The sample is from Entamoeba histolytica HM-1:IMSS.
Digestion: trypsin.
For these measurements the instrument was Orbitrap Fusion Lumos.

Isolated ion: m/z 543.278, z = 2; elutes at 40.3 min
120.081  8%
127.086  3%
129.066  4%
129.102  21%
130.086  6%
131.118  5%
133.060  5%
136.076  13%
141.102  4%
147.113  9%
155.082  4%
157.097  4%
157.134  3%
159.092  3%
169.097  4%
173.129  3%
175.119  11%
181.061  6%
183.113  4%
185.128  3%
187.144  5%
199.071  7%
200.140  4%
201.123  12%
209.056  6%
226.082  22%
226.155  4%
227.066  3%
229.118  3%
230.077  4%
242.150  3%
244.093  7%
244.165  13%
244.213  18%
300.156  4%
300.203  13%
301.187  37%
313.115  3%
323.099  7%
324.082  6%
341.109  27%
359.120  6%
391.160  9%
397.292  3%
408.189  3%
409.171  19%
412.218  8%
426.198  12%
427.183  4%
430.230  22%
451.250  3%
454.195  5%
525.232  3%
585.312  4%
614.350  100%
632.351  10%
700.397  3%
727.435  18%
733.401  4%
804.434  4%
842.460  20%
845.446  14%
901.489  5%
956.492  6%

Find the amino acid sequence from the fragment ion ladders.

The neutral mass calculated from the precursor m/z 543.278 and charge 2+ is 1084.541 Da.

y ladder from the C-terminus, baseline water + proton = 19.018:
y1 147.113: +128.095 = K
y2 244.165: +97.052 = P
y3 301.187: +57.022 = G
y4 430.230: +129.043 = E
y6 614.350: +184.120 = a gap, perhaps A + L/I
y7 727.435: +113.085 = L/I
y8 842.460: +115.025 = D
Final y -> MH+: 243.09 = a gap, perhaps D + Q, or E + N, or G + W

b series, N-terminal residue first, counted from a proton (1.007):
b2 244.093: +243.086 = a gap, perhaps D + Q, or E + N, or G + W
b3 359.120: +115.027 = D

Partial sequence: (243.086 Da)DL(184.120 Da)EGPK. I and L are not distinguished.

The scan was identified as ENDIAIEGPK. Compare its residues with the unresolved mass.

The gap of 243.086 is EN, calculated 243.086.
The gap of 184.120 is AI, calculated 184.121.
Total: 1084.540 Da calculated, 1084.541 Da from the precursor.

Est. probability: 99%
Ion assignments: 147.113 y1 +K | 244.165 y2 +P | 301.187 y3 +G | 430.230 y4 +E | 614.350 y6 +AI | 727.435 y7 +I | 842.460 y8 +D | 244.093 b2 +EN | 359.120 b3 +D | 129.102 y1-H2O | 130.086 y1-NH3 | 226.155 y2-H2O | 412.218 y4-H2O | 226.082 b2-H2O | 227.066 b2-NH3 | 341.109 b3-H2O | 454.195 b4-H2O | 525.232 b5-H2O | 127.086 int GP-CO | 155.082 int GP | 157.134 int IA-CO | 185.128 int IA | 201.123 int DI-CO | 229.118 int DI | 230.077 int ND | 300.156 int DIA